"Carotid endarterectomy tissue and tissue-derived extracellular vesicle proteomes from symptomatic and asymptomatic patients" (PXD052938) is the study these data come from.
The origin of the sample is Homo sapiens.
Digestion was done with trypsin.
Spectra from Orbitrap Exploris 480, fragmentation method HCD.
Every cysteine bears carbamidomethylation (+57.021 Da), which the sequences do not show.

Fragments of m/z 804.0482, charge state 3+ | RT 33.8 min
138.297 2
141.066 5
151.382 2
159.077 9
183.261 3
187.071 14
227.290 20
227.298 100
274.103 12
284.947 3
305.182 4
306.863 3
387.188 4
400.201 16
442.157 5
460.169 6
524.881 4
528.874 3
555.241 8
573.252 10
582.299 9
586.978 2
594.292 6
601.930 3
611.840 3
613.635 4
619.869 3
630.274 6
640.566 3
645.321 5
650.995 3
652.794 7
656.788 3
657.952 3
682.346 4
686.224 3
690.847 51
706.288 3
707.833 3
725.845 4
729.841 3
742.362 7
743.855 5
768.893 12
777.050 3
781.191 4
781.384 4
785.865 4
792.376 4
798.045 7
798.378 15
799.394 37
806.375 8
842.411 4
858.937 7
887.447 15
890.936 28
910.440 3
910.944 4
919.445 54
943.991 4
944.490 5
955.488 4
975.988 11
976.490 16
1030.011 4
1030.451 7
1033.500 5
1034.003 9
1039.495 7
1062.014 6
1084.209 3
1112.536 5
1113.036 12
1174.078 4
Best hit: GETGDLGPM[+15.9949]GVPGRDGVPGGPGETGK
Confidence: 99%
Modified residues: oxidation on M9
Error: -0.1 ppm
Intensity explained: 64%
Backbone bonds with an ion: 13 of 25
Matched peaks: 305.182 is y3; 645.321 is y7; 799.394 is y9; 400.201 is y9^2; 955.488 is y11; 690.847 is y15^2; 768.893 is y17^2; 842.411 is y18^2; 890.936 is y19^2; 919.445 is y20^2; 975.988 is y21^2; 1033.500 is y22^2; 1062.014 is y23^2; 1112.536 is y24^2; 187.071 is b2; 460.169 is b5; 573.252 is b6; 630.274 is b7; 1030.451 is b11; 806.375 is b17^2; 781.384 is y9-H2O; 858.937 is y19-CH4SO^2; 887.447 is y20-CH4SO^2; 910.440 is y20-H2O^2; 943.991 is y21-CH4SO^2; 1030.011 is y23-CH4SO^2; 442.157 is b5-H2O; 555.241 is b6-H2O; 159.077 is a2; 798.045 is parent-H2O^3; 798.378 is parent-NH3^3; 274.103 is int TGD; 387.188 is int TGDL; 582.299 is int PGRDGV; 910.944 is y20-H2O^2 iso1; 944.490 is y21-CH4SO^2 iso1; 976.490 is y21^2 iso1; 1034.003 is y22^2 iso1; 1113.036 is y24^2 iso1